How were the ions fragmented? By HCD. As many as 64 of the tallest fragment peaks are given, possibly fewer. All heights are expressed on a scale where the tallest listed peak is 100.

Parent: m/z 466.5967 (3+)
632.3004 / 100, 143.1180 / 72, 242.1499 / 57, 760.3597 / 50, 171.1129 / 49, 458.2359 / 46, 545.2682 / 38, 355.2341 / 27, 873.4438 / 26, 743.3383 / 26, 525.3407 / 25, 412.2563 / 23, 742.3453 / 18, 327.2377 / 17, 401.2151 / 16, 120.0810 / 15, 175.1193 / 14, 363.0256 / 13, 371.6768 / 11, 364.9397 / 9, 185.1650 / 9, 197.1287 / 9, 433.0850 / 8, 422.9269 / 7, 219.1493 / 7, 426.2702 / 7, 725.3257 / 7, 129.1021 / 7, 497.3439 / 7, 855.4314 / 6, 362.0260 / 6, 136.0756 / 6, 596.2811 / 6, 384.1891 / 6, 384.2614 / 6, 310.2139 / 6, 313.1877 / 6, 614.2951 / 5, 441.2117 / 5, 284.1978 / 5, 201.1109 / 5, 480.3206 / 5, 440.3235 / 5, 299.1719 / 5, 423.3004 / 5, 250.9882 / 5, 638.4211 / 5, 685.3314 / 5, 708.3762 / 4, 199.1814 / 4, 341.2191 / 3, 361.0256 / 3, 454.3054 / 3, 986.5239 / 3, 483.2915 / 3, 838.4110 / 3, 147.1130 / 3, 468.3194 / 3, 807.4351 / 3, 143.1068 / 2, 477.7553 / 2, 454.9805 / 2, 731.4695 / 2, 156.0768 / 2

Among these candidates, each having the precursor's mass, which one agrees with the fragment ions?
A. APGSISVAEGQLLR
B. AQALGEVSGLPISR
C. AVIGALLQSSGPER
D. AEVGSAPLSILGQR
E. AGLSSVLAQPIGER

(C)

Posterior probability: 99%
Annotation: a2 at 143.1180, b2 at 171.1129, y1 at 175.1193, y3(2+) at 201.1109, int. LQ at 242.1499, b3 at 284.1978, b4 at 341.2191, int. LLQ at 355.2341, y7-H2O(2+) at 371.6768, y3-NH3 at 384.1891, a5 at 384.2614, y3 at 401.2151, b5 at 412.2563, int. ALLQ at 426.2702, y4-NH3 at 441.2117, y4 at 458.2359, a6 at 497.3439, b6 at 525.3407, y5 at 545.2682, y6-H2O at 614.2951, y6 at 632.3004, b7 at 638.4211, y7-H2O at 742.3453, y7-NH3 at 743.3383, y7 at 760.3597, y8-H2O at 855.4314, y8 at 873.4438, y9 at 986.5239